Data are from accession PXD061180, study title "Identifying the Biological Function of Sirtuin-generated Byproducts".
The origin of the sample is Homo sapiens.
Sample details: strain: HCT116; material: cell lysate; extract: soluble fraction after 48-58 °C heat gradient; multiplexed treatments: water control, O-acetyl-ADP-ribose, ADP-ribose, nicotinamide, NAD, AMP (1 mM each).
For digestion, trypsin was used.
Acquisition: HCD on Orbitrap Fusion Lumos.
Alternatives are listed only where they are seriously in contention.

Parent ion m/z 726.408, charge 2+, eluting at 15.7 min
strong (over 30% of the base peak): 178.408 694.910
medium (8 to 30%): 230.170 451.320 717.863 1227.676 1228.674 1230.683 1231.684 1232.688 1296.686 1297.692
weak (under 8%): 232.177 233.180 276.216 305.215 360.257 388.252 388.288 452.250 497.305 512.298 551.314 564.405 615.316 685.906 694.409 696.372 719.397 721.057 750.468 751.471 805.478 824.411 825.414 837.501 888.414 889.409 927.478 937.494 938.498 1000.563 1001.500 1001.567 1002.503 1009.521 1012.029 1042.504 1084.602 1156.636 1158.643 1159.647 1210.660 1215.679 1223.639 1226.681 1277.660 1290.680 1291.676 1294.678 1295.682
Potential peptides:
1. [TMTpro]-M[Oxidation]YSGELK[TMTpro] - 75%
Annotation: whole tag (305.215), y1 (451.320), b1 (452.250), b2-CH4SO (551.314), y2 (564.405), b2 (615.316), p-CH4SO^2 (694.409), y4 (750.468), b5-CH4SO (824.411), y5 (837.501), b5 (888.414), b6-CH4SO (937.494), y6 (1000.563), b6 (1001.500)